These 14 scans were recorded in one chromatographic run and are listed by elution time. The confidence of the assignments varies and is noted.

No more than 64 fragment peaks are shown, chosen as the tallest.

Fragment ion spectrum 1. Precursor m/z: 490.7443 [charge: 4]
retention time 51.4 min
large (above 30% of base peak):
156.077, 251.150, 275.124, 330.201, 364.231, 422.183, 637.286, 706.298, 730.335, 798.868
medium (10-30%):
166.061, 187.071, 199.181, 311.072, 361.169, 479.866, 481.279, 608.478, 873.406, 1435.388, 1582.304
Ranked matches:
1) ILHHSVTSEIHGGGGGQHH 90%
Precursor neutral mass: 1958.948 Da | Termini: one end was not made by the enzyme
Assignments: y1 156.077, a2 199.181, b4^2 251.150, y2-18 275.124, b3 364.231, y9^2 422.183, y13^2 637.286, y8 706.298, y15^2 730.335, y16^2 798.868

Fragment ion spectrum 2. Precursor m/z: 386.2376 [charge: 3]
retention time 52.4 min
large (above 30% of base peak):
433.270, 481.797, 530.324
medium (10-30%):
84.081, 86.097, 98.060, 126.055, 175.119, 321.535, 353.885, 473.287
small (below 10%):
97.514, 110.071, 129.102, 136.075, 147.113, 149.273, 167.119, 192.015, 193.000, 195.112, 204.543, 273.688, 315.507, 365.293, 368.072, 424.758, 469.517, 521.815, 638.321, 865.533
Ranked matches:
1) PPPPGLRPVAR 85%
2) anything else 15%
Precursor neutral mass: 1155.691 Da | Termini: one end was not made by the enzyme
Assignments: immonium L/I 86.097, a2 167.119, y1 175.119, b2 195.112, y9^3 321.535, y10^3 353.885, y8-17^2 424.758, y8^2 433.270, y9-17^2 473.287, y9^2 481.797, y10-17^2 521.815, y10^2 530.324, y8 865.533

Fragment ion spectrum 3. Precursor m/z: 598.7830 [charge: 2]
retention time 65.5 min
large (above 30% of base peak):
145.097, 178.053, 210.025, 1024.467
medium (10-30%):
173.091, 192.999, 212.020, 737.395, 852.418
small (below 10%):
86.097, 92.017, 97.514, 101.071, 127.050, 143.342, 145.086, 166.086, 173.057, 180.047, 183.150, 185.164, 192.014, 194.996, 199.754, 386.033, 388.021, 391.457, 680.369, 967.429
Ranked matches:
1) TAGDDGGVRTTF 99%
Precursor neutral mass: 1195.551 Da | Termini: one end was not made by the enzyme
Assignments: a2 145.097, y1 166.086, b2 173.091, y6 680.369, y7 737.395, y8 852.418, y10 1024.467

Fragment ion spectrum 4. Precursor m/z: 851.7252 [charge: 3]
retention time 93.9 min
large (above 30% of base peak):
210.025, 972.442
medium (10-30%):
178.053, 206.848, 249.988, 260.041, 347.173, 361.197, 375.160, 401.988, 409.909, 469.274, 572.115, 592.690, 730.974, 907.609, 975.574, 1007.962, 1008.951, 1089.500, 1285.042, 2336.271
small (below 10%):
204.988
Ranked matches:
1) GPGYYAPPMEGEHQRGYTAEWR with an M+1 precursor 60%
2) anything else 40%
Precursor neutral mass: 2552.154 Da (M+1 peak)
Assignments: y2 361.197, y16^2 972.442, y17^2 1007.962, y18^2 1089.500

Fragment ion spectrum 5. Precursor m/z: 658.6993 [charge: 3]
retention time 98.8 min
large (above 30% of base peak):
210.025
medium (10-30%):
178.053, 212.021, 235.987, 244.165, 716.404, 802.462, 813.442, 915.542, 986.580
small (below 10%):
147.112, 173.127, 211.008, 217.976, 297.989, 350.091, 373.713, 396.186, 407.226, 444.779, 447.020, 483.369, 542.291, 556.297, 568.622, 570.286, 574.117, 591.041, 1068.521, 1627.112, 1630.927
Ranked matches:
1) LFRLANSLASSPSGTAGVPK with an M+1 precursor 90%
Precursor neutral mass: 1973.076 Da (M+1 peak)
Assignments: y1 147.112, y2 244.165, y9^2 407.226, y8 716.404, b7 802.462, y9 813.442, b8 915.542, b9 986.580

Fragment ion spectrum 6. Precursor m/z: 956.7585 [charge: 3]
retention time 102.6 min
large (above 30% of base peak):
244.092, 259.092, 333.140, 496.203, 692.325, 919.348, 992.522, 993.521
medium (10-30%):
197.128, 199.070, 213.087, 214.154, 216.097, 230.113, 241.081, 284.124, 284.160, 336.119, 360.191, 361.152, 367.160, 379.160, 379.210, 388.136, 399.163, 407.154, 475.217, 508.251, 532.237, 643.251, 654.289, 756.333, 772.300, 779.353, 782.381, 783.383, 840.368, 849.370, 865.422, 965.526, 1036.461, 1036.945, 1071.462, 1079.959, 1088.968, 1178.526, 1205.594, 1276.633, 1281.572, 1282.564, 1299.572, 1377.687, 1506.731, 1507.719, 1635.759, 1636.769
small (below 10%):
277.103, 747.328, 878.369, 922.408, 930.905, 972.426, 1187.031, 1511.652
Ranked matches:
1) QLHEKSTDDTGSPDWYTGASPVYN[+0.9840]GAA 85%
2) anything else 15%
Precursor neutral mass: 2867.254 Da
Assignments: a2 214.154, int(GAS) 216.097, int(TGA) 230.113, int(N[+0.9840]GA) 244.092, int(SPV) 284.160, y4 333.140, int(YN[+0.9840]G) 336.119, int(PVY) 360.191, b3 379.210, int(PDW) 399.163, int(YN[+0.9840]GA) 407.154, int(PVYN[+0.9840]) 475.217, y5 496.203, b4 508.251, int(PVYN[+0.9840]G) 532.237, y7 692.325, b14-18^2 747.328, b14^2 756.333, y8 779.353, b15-18^2 840.368, b15^2 849.370, b16^2 930.905, b17-18^2 972.426, b9-18 1036.461, b19-17^2 1036.945, b20-18^2 1079.959, b20^2 1088.968, b22-17^2 1178.526, b22^2 1187.031, b12-18 1281.572, b12-17 1282.564, b12 1299.572, b14 1511.652

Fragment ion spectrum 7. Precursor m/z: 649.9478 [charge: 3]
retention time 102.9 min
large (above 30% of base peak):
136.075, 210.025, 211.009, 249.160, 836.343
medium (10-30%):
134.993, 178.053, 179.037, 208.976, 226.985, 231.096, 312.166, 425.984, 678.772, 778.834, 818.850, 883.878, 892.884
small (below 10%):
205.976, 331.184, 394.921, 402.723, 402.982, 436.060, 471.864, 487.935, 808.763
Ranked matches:
1) YLDSLAEYDAEEAKHGV and a calcium ion in place of two protons (+37.947 Da), position not fixed by the fragments 40%
2) anything else 60%
Precursor neutral mass: 1946.822 Da
Assignments: immonium Y 136.075, a2 249.160, y3 312.166, y12^2 678.772, y14^2 778.834, y15^2 836.343, y16-18^2 883.878, y16^2 892.884

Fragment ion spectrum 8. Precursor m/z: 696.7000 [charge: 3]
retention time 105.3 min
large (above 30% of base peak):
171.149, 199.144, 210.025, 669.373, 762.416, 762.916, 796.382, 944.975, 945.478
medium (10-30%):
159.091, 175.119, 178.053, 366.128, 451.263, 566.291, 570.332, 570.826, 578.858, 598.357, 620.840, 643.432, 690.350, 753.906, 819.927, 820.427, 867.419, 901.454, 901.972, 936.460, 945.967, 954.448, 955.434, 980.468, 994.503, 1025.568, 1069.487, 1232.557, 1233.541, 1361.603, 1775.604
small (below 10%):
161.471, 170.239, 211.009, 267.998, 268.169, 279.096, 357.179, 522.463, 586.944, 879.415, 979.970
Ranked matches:
1) VVSYDWPTPHFDALKRR with an M+1 precursor 99%
Precursor neutral mass: 2087.078 Da (M+1 peak)
Assignments: immonium W 159.091, a2 171.149, y1 175.119, b2 199.144, b3-18 268.169, int(YD) 279.096, int(SYD) 366.128, y9^2 570.332, y10^2 620.840, y5 643.432, y11^2 669.373, precursor-18^3 690.350, y12-17^2 753.906, y12^2 762.416, y12^2+i 762.916, y13^2 819.927, y13^2+i 820.427, y14^2 901.454, y15-17^2 936.460, y15^2 944.975, y15^2+i 945.478, y16^2 994.503, y8-17 1025.568

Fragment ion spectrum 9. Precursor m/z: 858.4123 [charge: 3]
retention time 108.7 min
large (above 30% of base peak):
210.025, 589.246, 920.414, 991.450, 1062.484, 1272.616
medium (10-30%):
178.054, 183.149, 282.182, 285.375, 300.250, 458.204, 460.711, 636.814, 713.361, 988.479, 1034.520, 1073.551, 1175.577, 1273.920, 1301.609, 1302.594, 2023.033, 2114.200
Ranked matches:
1) MPTQMPKFDGPAPIAAPQN[+0.9840]MNSTK 45%
2) MPTQMPKFDGPAPIAAPQNMN[+0.9840]STK 40%
3) MPTQMPKFDGPAPIAAPQ[+0.9840]NMNSTK 5%
Precursor neutral mass: 2572.215 Da
Assignments for the first candidate: int(API) 282.182, b4 458.204, y8^2 460.711, b5 589.246, y12^2 636.814, y8 920.414, b19-18^2 988.479, y9 991.450, y10 1062.484, y11 1175.577, y12 1272.616, b12 1301.609

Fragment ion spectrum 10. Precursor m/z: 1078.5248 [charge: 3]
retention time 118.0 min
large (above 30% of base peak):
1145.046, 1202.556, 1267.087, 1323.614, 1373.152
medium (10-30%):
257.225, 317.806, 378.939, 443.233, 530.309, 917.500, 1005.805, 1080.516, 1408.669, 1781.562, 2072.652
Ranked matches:
1) YIGRPTAASPSTGYGSVHVEEEN[+0.9840]ELVAQALS 80%
2) anything else 20%
Precursor neutral mass: 3232.553 Da
Assignments: b9 917.500, b21^2 1080.516, b22^2 1145.046, b23^2 1202.556, b24^2 1267.087, b25^2 1323.614, b26^2 1373.152, b27^2 1408.669

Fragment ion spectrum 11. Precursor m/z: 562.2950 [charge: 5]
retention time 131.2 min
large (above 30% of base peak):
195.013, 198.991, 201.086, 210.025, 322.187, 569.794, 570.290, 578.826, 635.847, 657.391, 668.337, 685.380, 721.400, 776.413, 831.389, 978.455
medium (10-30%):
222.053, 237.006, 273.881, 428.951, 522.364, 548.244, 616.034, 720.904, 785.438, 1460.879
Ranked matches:
1) GIEAFEKYVAEEAVNANWKPADVKK with an M+1 precursor 90%
Precursor neutral mass: 2806.439 Da (M+1 peak)
Assignments: y10^2 578.826, y11^2 635.847, y6 657.391, y12^2 685.380, y13^2 720.904, y13^2+i 721.400, y14-18^2 776.413

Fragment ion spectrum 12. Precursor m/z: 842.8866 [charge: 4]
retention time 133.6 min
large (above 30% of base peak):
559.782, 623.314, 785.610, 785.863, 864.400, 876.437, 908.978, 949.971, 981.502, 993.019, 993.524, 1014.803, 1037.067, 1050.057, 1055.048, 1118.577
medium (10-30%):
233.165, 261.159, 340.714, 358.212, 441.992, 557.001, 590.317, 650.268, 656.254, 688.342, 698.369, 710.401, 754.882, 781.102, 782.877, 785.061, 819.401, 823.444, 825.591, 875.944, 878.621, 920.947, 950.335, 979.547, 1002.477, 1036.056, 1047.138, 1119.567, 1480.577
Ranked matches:
1) DIPNEDNAM[+15.9949]YGKYLYDMTVHGTSLPSTYR with an M+1 precursor 80%
2) DIPNEDN[+0.9840]AM[+15.9949]YGKYLYDMTVHGTSLPSTYR 5%
3) anything else 15%
Source protein: Uncharacterized protein (C3747_258g38, A0A2V2VPI7) | Precursor neutral mass: 3367.517 Da (M+1 peak)
Assignments for the first candidate: y10^2 559.782, y5 623.314, y14^2 782.877, y27^4 785.610, y27^4+i 785.863, y7 823.444, y15^2 864.400, y16^2 920.947, y9 981.502, y17^2 1002.477, y26^3 1014.803, y27^3 1047.138, y10 1118.577

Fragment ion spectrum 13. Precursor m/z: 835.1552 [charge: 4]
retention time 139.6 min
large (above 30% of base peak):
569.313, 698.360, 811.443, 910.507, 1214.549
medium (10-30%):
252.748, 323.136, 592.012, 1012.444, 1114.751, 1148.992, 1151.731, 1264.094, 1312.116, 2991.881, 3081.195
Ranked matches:
1) NETLEKGEGIDWGTAEALAFGSLVLEGTHVR with a calcium ion in place of two protons (+37.947 Da); the site is not settled 40%
2) anything else 60%
Precursor neutral mass: 3336.592 Da
Assignments: y5 569.313, y6 698.360, y7 811.443, y8 910.507, b19^2 1012.444, b22-18^2 1148.992, b23^2 1214.549, b24^2 1264.094, y25^2 1312.116

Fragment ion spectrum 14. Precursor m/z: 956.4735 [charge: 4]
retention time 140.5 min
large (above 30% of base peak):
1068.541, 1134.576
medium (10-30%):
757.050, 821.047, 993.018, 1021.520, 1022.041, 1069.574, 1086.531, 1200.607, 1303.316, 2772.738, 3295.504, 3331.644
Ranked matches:
1) LLPGMFYMLDGDSIPEGFTANRVLDPTALQYYGR with an M+2 precursor 60%
2) anything else 40%
Precursor neutral mass: 3821.865 Da (M+2 peak)
Assignments: y17^2 993.018, y18^2 1021.520, y9 1068.541, y20^2 1134.576

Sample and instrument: Species listed for the study: Leishmania tarentolae and Trypanosoma cruzi cruzi. Digestion: trypsin. Spectra were acquired on Q Exactive.